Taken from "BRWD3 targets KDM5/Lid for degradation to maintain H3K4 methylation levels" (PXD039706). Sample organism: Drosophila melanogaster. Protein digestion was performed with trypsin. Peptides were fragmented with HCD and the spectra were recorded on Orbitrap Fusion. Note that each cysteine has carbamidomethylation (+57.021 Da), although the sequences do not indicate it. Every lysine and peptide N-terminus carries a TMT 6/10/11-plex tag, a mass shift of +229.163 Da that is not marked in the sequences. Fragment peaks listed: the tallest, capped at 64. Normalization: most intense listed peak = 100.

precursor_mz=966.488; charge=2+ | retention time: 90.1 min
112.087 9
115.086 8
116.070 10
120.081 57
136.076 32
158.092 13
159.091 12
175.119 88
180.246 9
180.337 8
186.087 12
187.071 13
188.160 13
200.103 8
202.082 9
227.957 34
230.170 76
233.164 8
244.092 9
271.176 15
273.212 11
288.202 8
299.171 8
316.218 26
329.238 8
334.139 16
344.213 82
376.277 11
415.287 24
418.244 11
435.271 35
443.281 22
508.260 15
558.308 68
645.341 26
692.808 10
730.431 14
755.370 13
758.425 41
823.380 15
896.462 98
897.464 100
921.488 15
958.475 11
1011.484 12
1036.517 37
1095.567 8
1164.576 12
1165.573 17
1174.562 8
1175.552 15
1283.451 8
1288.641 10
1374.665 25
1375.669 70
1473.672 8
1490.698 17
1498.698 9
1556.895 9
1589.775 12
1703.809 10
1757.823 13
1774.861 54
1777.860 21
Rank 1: NVDSLYDAGFGEFLR
Conf.: 0.99
Modified residues: only the fixed ones
Chemical formula: C85[13C]4H131N20[15N]O27
Calculated mass: 1930.9628 Da
Bonds covered: 11 of 14
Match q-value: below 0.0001
Protein match: DREF transcription factor (Dref, O96083)
Position in protein: 239-253
Taxon: Drosophila melanogaster
Observed mass: 1930.961 Da
Order not fixed by the main ion series: A8-G9, F10-E12
Identified fragments:
112.087 9 immonium R-NH3
115.086 8 unassigned
116.070 10 unassigned
120.081 57 immonium F
136.076 32 immonium Y
158.092 13 y1-NH3+
159.091 12 unassigned
175.119 88 y1+
180.246 9 unassigned
180.337 8 unassigned
186.087 12 unassigned
187.071 13 DA internal
188.160 13 unassigned
200.103 8 unassigned
202.082 9 unassigned
227.957 34 unassigned
230.170 76 cleaved tag
233.164 8 unassigned
244.092 9 DAG internal
271.176 15 y2-NH3+
273.212 11 unassigned
288.202 8 y2+
299.171 8 unassigned
316.218 26 a1+
329.238 8 unassigned
334.139 16 FGE internal
344.213 82 b1+
376.277 11 unassigned
415.287 24 a2+
418.244 11 y3-NH3+
435.271 35 y3+
443.281 22 b2+
508.260 15 unassigned
558.308 68 b3+
645.341 26 b4+
692.808 10 unassigned
730.431 14 a5+
755.370 13 unassigned
758.425 41 b5+
823.380 15 unassigned
896.462 98 y8+
897.464 100 y8+ iso1
921.488 15 b6+
958.475 11 unassigned
1011.484 12 y9+
1036.517 37 b7+
1095.567 8 unassigned
1164.576 12 b9+
1165.573 17 unassigned
1174.562 8 y10+
1175.552 15 unassigned
1283.451 8 unassigned
1288.641 10 unassigned
1374.665 25 y12+
1375.669 70 unassigned
1473.672 8 unassigned
1490.698 17 unassigned
1498.698 9 unassigned
1556.895 9 unassigned
1589.775 12 unassigned
1703.809 10 unassigned
1757.823 13 unassigned
1774.861 54 unassigned
1777.860 21 unassigned